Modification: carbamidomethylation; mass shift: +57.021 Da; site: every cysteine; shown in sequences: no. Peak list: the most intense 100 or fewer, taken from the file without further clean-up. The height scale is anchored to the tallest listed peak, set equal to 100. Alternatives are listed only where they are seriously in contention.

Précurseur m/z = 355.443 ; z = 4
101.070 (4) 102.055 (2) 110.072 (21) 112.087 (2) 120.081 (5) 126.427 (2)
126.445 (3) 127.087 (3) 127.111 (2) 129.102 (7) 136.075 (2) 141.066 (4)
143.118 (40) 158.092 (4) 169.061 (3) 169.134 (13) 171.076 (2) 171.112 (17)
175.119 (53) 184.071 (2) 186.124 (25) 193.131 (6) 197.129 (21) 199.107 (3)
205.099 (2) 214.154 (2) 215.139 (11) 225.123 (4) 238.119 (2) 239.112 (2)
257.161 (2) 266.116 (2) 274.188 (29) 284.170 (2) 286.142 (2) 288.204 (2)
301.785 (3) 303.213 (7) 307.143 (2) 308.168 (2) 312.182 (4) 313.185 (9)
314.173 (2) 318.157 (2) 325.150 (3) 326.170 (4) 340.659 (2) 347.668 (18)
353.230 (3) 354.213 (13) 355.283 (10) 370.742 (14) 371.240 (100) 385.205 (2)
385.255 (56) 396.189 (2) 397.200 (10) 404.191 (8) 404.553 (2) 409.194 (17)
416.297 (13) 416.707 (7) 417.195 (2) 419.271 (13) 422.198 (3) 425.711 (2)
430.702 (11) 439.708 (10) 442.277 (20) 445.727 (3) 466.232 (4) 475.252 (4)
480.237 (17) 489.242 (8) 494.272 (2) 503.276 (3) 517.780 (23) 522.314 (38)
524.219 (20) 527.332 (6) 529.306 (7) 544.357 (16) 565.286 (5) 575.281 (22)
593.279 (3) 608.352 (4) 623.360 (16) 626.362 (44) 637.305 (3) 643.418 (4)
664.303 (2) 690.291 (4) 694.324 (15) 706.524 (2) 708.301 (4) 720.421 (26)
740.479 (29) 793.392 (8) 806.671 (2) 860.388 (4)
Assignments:
- y1+ +R, 175.119
- y2+ +V, 274.188
- y3+ +P, 371.240
- y3++, 186.124
- y4+ +A, 442.277
- y5+ +S, 529.306
- y6+ +P, 626.362
- y9++ +HRD, 517.780
- b4+, 385.205
- b7+ +HRD, 793.392
- b7++, 397.200
- b8++ +P, 445.727
- b9++ +S, 489.242
- y1-NH3+, 158.092
- y2-NH3+, 257.161
- y3-H2O+, 353.230
- y6-H2O+, 608.352
- b9-H2O++, 480.237
- a2+, 129.102
- internal GL-CO, 143.118
- internal PV-CO, 169.134
- internal GL, 171.112
- internal PV, 197.129
- internal GLD, 286.142
- internal DHR, 409.194
- internal DHRD, 524.219
- H immonium, 110.072
- R-NH3 immonium, 112.087
Plausible peptides:
  VGLDHRDPSAPVR: 0.99
Mods: none; Theoretical neutral mass: 1417.7426 Da; Backbone bonds with an ion: 7 of 12; Order not shown by the fragments: V1-D4, H5-D7

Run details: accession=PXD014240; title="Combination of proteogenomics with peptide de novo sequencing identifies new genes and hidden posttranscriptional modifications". The sample was prepared from Sordaria macrospora. Proteogenomics study refining the genome annotation of the model fungus Sordaria macrospora by combining database searches, six-frame translation and de novo peptide sequencing. Wild-type mycelium was grown in different media (BMM, CM, SWG) and for different times (2 to 7 days) to cover developmental and physiological states, including detection of A-to-I RNA editing events. The protease used was trypsin.